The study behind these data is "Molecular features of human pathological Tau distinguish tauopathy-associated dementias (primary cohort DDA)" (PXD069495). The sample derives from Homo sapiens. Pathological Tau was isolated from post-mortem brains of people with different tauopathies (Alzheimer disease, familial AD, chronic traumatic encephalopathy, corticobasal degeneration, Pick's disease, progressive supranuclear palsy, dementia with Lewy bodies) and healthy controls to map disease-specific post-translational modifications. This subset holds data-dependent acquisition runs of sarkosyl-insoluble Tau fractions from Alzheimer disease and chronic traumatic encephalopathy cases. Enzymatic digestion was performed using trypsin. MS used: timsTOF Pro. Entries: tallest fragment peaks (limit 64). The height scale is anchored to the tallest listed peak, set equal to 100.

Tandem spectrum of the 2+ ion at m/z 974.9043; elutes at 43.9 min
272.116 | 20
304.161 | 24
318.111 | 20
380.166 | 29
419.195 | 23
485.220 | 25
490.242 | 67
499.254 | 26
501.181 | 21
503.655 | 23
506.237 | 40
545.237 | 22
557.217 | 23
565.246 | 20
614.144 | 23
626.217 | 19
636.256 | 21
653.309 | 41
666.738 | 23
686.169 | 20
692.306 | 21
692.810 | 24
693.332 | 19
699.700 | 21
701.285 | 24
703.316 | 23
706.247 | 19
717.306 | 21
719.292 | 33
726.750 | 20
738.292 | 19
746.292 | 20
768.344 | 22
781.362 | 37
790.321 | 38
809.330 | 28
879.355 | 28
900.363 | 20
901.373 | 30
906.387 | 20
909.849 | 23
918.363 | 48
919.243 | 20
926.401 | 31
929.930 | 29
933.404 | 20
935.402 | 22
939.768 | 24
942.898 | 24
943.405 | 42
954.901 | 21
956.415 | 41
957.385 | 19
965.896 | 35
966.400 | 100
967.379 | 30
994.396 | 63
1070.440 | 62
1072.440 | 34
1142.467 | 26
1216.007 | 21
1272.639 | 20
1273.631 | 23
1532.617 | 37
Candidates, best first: {"LGTM(+15.99)SGC(+71.04)AADC(+71.04)QYWER": "99%"}
PTMs: oxidation on M4, propionamide on C7 and propionamide on C11
Formula: C80H121N23O28S3
Mass error: +1.4 ppm
Share of listed intensity explained: 39%
Protein: Proteasome subunit beta type-8 (PSMB8, P28062)
Neutral mass: 1947.794 Da
Termini: one end was not made by the enzyme
Residues the ladder does not order: G2-M4, G6-A9, E15-R16
Explained peaks: 304.161 is y2 | 490.242 is y3 | 653.309 is y4 | 781.362 is y5 | 1070.440 is y7 | 918.363 is y15++ | 419.195 is b4 | 506.237 is b5 | 879.355 is b9 | 994.396 is b10 | 909.849 is y15-NH3++ | 499.254 is b6-CH4SO | 545.237 is b6-H2O | 719.292 is b7-H2O | 790.321 is b8-H2O | 965.896 is precursor-H2O++ | 966.400 is precursor-NH3++